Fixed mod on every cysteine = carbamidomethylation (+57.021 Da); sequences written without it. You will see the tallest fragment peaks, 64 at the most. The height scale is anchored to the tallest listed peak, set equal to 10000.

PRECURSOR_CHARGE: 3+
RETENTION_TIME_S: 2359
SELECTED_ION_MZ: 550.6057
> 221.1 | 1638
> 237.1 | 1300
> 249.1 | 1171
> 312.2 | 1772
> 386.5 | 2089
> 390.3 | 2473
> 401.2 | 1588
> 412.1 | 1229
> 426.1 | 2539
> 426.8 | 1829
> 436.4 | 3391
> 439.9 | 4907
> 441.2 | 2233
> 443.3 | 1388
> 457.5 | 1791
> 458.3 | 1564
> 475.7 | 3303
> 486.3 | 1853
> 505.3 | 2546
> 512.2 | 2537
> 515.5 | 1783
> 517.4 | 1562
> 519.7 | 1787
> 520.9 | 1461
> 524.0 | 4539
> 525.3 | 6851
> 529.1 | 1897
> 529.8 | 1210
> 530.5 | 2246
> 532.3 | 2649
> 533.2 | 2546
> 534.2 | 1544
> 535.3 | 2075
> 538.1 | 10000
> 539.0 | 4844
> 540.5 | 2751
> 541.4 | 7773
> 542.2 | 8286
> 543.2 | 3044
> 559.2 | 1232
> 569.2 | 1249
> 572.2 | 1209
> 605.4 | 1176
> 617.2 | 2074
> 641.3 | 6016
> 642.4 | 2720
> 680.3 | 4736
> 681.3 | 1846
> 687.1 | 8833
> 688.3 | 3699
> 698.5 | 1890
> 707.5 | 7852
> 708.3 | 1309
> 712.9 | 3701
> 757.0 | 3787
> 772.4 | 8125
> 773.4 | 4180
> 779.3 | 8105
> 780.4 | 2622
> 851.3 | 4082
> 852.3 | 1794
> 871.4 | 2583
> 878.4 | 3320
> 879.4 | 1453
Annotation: y2 at 312.2; y3 at 441.2; y3^2 at 221.1; y4 at 542.2; y5 at 641.3; y6 at 772.4; y7 at 871.4; y7^2 at 436.4; y12^2 at 707.5; y13^2 at 757.0; b2 at 237.1; b6 at 680.3; b7 at 779.3; b7^2 at 390.3; b8 at 878.4; b8^2 at 439.9; b11^2 at 605.4; y4 13C at 543.2; y5 13C at 642.4; b6 13C at 681.3; y6 13C at 773.4; b7 13C at 780.4; b8 13C at 879.4
Candidates, best first:
1. HVEEGQVVMVTEHR (high, 99%)
Share of listed intensity explained: 43% | Bond coverage: 9 of 13 | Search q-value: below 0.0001

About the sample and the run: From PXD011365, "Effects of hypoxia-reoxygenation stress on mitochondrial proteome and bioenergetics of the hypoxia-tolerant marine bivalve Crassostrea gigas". Organism(s): Magallana gigas. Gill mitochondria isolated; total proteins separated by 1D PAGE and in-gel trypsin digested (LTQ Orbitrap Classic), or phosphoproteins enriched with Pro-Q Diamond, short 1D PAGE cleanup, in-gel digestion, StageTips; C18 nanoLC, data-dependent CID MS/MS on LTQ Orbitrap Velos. Experimental condition: material: gill mitochondria; extract: phosphoprotein-enriched mitochondrial proteins. Protease used: trypsin. Fragmented by CID. Fragment tolerance: 0.5 m/z.